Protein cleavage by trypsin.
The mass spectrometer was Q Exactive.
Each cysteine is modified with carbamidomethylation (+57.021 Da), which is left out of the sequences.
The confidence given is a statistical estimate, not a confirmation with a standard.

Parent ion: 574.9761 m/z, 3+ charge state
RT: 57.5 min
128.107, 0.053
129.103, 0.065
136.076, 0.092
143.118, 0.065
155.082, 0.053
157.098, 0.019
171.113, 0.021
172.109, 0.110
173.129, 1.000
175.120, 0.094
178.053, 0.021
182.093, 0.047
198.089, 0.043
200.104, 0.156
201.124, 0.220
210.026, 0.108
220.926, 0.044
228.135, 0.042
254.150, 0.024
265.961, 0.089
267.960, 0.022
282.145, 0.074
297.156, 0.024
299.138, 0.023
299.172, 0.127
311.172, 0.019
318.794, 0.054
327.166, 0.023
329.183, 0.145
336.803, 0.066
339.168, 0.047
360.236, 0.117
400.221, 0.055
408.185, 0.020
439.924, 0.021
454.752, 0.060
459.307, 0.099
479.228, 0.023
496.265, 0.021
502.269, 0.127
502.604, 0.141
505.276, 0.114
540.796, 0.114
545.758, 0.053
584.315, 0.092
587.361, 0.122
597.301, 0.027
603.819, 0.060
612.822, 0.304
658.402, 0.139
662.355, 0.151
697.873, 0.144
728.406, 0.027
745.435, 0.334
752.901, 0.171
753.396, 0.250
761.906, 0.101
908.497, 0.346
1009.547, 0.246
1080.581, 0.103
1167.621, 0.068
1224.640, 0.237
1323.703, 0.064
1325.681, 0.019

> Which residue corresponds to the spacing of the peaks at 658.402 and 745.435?
The interval measures 87.033 and matches serine (S), residue mass 87.032.

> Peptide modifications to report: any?
No, nothing to report.

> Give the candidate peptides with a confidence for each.
TVQAVGSATYSAQVGKR (99%)

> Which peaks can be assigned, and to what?
ion	m/z
a2	173.129
y8	908.497
y7	745.435
y12(2+)	612.822
y15-17(2+)	753.396
y9	1009.547
y12	1224.640
b2	201.124
y15-18(2+)	752.901
internal-QA	200.104
y13(2+)	662.355
b3	329.183
y14(2+)	697.873
y6	658.402
internal-VQA	299.172
y5	587.361
y3	360.236
y9(2+)	505.276
y10(2+)	540.796
y3-17(2+)	172.109
y10	1080.581
y15(2+)	761.906
y4	459.307
y1	175.120
immonium Y	136.076
y11(2+)	584.315
y11	1167.621
internal-AV-28	143.118
internal-VG-28	129.103
y13	1323.703
y8(2+)	454.752
y12-18(2+)	603.819
b4	400.221
internal-VQ	228.135
y7-17	728.406
internal-AV	171.113
y9-18(2+)	496.265
b3-18	311.172
internal-VG	157.098

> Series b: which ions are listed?
b2, b3 and b4.

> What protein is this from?
Translation initiation factor, putative (Tc00.1047053507063.20, Q4E030, Trypanosoma cruzi), residues 317 to 333; the same sequence is also encoded elsewhere (other genes: 1).

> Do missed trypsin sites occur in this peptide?
1, located after K16.